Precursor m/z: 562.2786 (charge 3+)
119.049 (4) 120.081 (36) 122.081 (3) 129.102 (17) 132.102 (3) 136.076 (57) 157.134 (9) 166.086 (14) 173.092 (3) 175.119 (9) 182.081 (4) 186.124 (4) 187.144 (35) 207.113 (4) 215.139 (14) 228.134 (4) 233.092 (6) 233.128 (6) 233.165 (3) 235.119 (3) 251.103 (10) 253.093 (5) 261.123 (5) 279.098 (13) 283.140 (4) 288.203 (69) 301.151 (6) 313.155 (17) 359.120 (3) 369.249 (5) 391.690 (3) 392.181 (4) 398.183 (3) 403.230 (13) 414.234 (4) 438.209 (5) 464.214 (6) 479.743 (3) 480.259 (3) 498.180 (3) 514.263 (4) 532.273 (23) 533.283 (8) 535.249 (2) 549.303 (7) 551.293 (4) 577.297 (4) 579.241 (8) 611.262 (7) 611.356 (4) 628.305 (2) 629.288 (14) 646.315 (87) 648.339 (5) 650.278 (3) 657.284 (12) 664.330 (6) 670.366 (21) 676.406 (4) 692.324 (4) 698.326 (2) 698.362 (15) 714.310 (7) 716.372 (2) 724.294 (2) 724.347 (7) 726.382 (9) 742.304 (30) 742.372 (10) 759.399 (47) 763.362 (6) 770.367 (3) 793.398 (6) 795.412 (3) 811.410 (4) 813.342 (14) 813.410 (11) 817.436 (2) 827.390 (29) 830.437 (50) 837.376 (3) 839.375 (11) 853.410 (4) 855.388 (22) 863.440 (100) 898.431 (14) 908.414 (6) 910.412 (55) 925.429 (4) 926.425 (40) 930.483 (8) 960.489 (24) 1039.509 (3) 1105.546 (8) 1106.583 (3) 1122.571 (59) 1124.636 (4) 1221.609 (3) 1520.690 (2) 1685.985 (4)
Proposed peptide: YDGKDYIALNEDLR
Match confidence: 50%
Could also be: YDGKDYLALNEDLR - 50%
The I/L forms fit the peaks equally well.
Observed mass: 1683.814 Da
Marked peaks for the first candidate: {"imm. Y": 136.08, "y1": 175.12, "internal GK": 186.12, "internal LN": 228.13, "a2": 251.10, "b2": 279.10, "y2": 288.20, "internal DGK": 301.15, "internal NED": 359.12, "internal DYI": 392.18, "y3": 403.23, "b4": 464.21, "y4-H2O": 514.26, "y4": 532.27, "b5": 579.24, "y5-H2O": 628.31, "y5-NH3": 629.29, "y5": 646.32, "a6": 714.31, "b6-H2O": 724.29, "b6": 742.30, "y6-NH3": 742.37, "y6": 759.40, "y7-NH3": 813.41, "a7": 827.39, "y7": 830.44, "b7-H2O": 837.38, "b7": 855.39, "a8": 898.43, "b8-H2O": 908.41, "b8": 926.43, "b9": 1039.51, "y9": 1106.58, "y10": 1221.61}
Likely interfering peptide: YPHDGKIFF, 2+, precursor 562.28. Ions: y1 166.09, b2 261.12, y2 313.16, b3 398.18, y5 611.36, b6 698.33, y6 726.38, b7 811.41, y7 863.44, y8 960.49

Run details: Species in the dataset: Homo sapiens and Human immunodeficiency virus 1. Sample details: strain: CD4.221-C*12:02; material: B lymphoblastoid cells; treatment: HIV-1 NL4-3 PolV472A infection; genotype: virus Pol V472A mutant; time: 3 days post infection; extract: HLA class I peptides (W6/32 immunoprecipitation); fraction: odd fraction pool. These peptides were analyzed without prior protease digestion. Spectra from Q Exactive HF.